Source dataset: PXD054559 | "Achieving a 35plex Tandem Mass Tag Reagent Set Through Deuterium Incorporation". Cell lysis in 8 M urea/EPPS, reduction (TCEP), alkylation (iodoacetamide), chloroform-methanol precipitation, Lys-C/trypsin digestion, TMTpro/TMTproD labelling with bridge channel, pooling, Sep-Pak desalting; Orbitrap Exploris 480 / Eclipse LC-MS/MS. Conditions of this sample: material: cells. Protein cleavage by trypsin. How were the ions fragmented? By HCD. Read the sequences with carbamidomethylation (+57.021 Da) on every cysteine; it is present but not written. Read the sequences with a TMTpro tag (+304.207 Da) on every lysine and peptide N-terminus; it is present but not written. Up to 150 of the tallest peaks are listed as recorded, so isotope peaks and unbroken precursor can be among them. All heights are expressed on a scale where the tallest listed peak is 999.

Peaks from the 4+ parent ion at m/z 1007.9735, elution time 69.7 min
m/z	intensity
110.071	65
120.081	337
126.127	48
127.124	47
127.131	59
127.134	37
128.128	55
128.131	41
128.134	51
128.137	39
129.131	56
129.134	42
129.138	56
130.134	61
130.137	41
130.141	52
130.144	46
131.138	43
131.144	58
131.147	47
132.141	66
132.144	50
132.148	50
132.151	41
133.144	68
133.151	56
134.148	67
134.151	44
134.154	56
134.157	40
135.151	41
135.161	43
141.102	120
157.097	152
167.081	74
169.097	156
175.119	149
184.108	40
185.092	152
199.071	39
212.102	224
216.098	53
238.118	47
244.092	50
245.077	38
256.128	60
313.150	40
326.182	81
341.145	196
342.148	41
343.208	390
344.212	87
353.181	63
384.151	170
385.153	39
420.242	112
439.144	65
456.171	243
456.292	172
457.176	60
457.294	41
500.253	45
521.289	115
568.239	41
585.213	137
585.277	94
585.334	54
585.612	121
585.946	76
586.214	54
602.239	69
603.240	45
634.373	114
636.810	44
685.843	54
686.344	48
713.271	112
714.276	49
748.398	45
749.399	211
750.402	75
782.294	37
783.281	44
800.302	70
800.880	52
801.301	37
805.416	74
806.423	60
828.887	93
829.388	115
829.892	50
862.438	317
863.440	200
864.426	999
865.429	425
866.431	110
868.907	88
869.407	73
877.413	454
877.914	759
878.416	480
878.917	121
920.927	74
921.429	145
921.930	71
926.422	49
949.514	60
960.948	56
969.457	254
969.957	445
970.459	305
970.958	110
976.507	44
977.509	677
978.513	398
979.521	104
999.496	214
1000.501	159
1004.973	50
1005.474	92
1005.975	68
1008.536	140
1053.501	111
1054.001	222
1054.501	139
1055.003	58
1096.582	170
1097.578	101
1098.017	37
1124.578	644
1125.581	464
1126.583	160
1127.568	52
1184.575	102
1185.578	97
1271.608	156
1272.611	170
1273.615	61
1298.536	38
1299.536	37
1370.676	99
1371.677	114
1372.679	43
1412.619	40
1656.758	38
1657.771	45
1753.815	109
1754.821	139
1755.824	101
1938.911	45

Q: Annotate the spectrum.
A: 175.119 y1+ +R | 343.208 y3+ +PA | 456.292 y4+ +I | 585.334 y5+ +E | 748.398 y6+ +Y | 805.416 y7+ +G | 862.438 y8+ +G | 999.496 y9+ +H | 500.253 y9++ | 1127.568 y10+ +Q | 1184.575 y11+ +G | 1271.608 y12+ +S | 1370.676 y13+ +V | 685.843 y13++ | 1656.758 y17+ | 828.887 y17++ | 1753.815 y18+ +P | 877.413 y18++ | 585.277 y18+++ | 920.927 y19++ +S | 969.457 y20++ +P | 1004.973 y21++ +A | 1053.501 y22++ +P | 420.242 b1+ +D | 521.289 b2+ +T | 634.373 b3+ +L | 749.399 b4+ +D | 864.426 b5+ +D | 977.509 b6+ +L | 1124.578 b7+ +F | 326.182 y3-NH3+ | 868.907 y18-NH3++ | 960.948 y20-NH3++ | 949.514 a6+ | 1096.582 a7+ | 141.102 PA-CO internal | 157.097 SP-CO internal | 167.081 SP-H2O internal | 169.097 PA internal | 184.108 PN-CO internal | 185.092 SP internal | 212.102 PN internal | 216.098 QS internal | 238.118 SPA-H2O internal | 244.092 NE internal | 245.077 ED internal | 256.128 SPA internal | 313.150 QSP internal | 341.145 PNE internal | 353.181 SPAP internal | 384.151 PGGGD internal | 456.171 PNED internal | 585.213 PNEDE internal | 713.271 PNEDEQ internal | 110.071 immonium H | 120.081 immonium F | 126.127 tag reporter | 127.124 tag reporter | 127.131 tag reporter | 127.134 tag reporter | 128.128 tag reporter | 128.131 tag reporter | 128.134 tag reporter | 128.137 tag reporter | 129.131 tag reporter | 129.134 tag reporter | 129.138 tag reporter | 130.134 tag reporter | 130.137 tag reporter | 130.141 tag reporter | 130.144 tag reporter | 131.138 tag reporter | 131.144 tag reporter | 131.147 tag reporter | 132.141 tag reporter | 132.144 tag reporter | 132.148 tag reporter | 132.151 tag reporter | 133.144 tag reporter | 133.151 tag reporter | 134.148 tag reporter | 134.151 tag reporter | 134.154 tag reporter | 134.157 tag reporter | 135.151 tag reporter | 135.161 tag reporter | 342.148 PNE internal isotope | 344.212 y3+ isotope | 385.153 PGGGD internal isotope | 457.176 PNED internal isotope | 457.294 y4+ isotope | 585.612 y18+++ isotope | 585.946 y18+++ 2nd isotope | 686.344 y13++ isotope | 714.276 PNEDEQ internal isotope | 750.402 b4+ isotope | 806.423 y7+ isotope | 829.388 y17++ isotope | 829.892 y17++ 2nd isotope | 863.440 y8+ isotope | 865.429 b5+ isotope | 866.431 b5+ 2nd isotope | 869.407 y18-NH3++ isotope | 877.914 y18++ isotope | 878.416 y18++ 2nd isotope | 878.917 y18++ 3rd isotope | 921.429 y19++ isotope | 921.930 y19++ 2nd isotope | 969.957 y20++ isotope | 970.459 y20++ 2nd isotope | 970.958 y20++ 3rd isotope | 978.513 b6+ isotope | 979.521 b6+ 2nd isotope | 1000.501 y9+ isotope | 1005.474 y21++ isotope | 1005.975 y21++ 2nd isotope | 1054.001 y22++ isotope | 1054.501 y22++ 2nd isotope | 1055.003 y22++ 3rd isotope | 1097.578 a7+ isotope | 1125.581 b7+ isotope | 1126.583 b7+ 2nd isotope | 1185.578 y11+ isotope | 1272.611 y12+ isotope | 1273.615 y12+ 2nd isotope | 1371.677 y13+ isotope | 1372.679 y13+ 2nd isotope | 1657.771 y17+ isotope | 1754.821 y18+ isotope | 1755.824 y18+ 2nd isotope

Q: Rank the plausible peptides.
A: DTLDDLFPNEDEQSPAPSPGGGDVSGQHGGYEIPAR
Chance of being right: 99%